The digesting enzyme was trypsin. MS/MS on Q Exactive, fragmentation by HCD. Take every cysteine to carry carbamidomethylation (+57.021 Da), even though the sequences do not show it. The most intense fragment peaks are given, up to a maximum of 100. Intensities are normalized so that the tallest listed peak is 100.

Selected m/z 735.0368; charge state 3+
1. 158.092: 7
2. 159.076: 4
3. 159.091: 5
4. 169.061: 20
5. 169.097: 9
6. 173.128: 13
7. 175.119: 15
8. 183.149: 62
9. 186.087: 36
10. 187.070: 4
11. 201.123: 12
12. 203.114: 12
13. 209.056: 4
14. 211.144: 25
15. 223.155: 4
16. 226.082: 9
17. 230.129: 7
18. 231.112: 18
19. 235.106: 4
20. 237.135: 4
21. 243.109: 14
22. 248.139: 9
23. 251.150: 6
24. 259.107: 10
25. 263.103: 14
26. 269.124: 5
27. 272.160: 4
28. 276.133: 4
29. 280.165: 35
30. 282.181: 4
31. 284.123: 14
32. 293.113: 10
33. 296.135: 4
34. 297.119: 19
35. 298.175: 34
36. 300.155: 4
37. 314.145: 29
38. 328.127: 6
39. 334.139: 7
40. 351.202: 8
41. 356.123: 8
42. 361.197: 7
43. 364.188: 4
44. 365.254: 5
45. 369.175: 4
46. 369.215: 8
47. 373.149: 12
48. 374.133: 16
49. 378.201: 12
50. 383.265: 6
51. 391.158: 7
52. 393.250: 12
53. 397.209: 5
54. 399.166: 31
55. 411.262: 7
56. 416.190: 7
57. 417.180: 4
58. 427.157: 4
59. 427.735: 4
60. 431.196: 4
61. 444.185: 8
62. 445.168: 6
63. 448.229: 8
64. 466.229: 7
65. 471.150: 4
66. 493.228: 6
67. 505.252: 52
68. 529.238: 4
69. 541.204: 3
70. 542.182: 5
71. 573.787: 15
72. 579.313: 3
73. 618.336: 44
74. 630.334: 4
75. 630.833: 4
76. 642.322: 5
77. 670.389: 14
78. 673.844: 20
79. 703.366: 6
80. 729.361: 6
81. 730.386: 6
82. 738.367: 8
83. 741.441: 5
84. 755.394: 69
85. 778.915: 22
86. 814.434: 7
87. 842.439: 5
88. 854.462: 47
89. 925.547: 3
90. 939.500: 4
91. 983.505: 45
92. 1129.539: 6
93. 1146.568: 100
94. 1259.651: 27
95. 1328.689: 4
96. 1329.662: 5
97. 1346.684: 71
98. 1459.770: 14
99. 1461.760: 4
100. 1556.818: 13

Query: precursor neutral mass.
Using (m/z − 1.00728) × 3, the mass is 2202.089 Da.

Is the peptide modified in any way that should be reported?
No.

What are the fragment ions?
175.12,y1
361.20,y2
448.23,y3
505.25,y4
618.34,y5
755.39,y6
378.20,y6 2+
854.46,y7
427.74,y7 2+
983.51,y8
1146.57,y9
573.79,y9 2+
1259.65,y10
630.33,y10 2+
1346.68,y11
673.84,y11 2+
1459.77,y12
730.39,y12 2+
1556.82,y13
778.92,y13 2+
814.43,y14 2+
186.09,b2
314.15,b3
738.37,y6-NH3
1129.54,y9-NH3
1329.66,y11-NH3
169.06,b2-NH3
296.14,b3-H2O
297.12,b3-NH3
444.19,b4-NH3
158.09,a2
729.36,p-NH3 3+
159.08,DA-CO internal
169.10,AP internal
173.13,IS-CO internal
183.15,PI-CO internal
187.07,DA internal
201.12,IS internal
211.14,PI internal
223.16,HL-CO internal
235.11,FD-CO internal
237.14,VH internal
243.11,NQ internal
248.14,QF-CO internal
251.15,HL internal
263.10,FD internal
276.13,QF internal
280.17,PIS-H2O internal
282.18,API internal
284.12,DAP internal
293.11,YE internal
298.18,PIS internal
334.14,FDA internal
364.19,SIY internal
369.22,APIS internal
391.16,QFD internal
397.21,DAPI internal
411.26,PISI internal
493.23,SIYE internal
529.24,YEVH internal
703.37,PISIYE internal
159.09,W immonium
630.83,y10 2+ isotope

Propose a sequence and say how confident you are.
ANQFDAPISIYEVHLGSWR
Match probability: 0.99

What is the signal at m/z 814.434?
Peak at m/z 814.434, assigned y14 2+: the last 14 residues (APISIYEVHLGSWR), charge 2+.

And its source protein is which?
1,4-alpha-glucan branching enzyme GlgB (glgB, Q8X6X6), residues 236 to 254.